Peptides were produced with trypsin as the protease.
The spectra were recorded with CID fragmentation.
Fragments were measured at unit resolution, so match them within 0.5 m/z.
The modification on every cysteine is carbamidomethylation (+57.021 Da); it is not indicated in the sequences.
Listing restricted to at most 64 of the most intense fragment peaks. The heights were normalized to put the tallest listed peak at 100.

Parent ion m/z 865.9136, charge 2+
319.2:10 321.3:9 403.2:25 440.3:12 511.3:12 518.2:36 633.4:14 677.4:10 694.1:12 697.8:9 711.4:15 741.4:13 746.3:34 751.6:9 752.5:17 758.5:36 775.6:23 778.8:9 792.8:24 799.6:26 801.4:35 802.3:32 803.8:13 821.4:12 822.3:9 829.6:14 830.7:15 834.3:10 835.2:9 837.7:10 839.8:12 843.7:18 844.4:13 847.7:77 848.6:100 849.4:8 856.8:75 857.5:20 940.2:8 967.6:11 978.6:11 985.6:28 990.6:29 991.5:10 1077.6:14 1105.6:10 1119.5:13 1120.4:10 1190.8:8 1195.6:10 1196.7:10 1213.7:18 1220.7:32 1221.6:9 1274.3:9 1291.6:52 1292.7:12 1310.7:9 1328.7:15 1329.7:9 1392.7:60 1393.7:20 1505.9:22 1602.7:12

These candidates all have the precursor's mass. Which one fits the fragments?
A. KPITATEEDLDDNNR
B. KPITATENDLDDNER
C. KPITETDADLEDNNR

A, that is, KPITATEEDLDDNNR. Totals of matched b and y ions: 19 for A, 12 for B and 12 for C.

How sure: 0.99
Annotation: 321.3 [b3-H2O], 403.2 [y3], 440.3 [b4], 511.3 [b5], 518.2 [y4], 633.4 [y5], 741.4 [b7], 746.3 [y6], 856.8 [parent-H2O(2+)], 967.6 [b9-H2O], 985.6 [b9], 990.6 [y8], 991.5 [y8 13C], 1119.5 [y9], 1120.4 [y9 13C], 1195.6 [b11-H2O], 1213.7 [b11], 1220.7 [y10], 1221.6 [y10 13C], 1291.6 [y11], 1292.7 [y11 13C], 1310.7 [b12-H2O], 1328.7 [b12], 1329.7 [b12 13C], 1392.7 [y12], 1393.7 [y12 13C], 1505.9 [y13], 1602.7 [y14]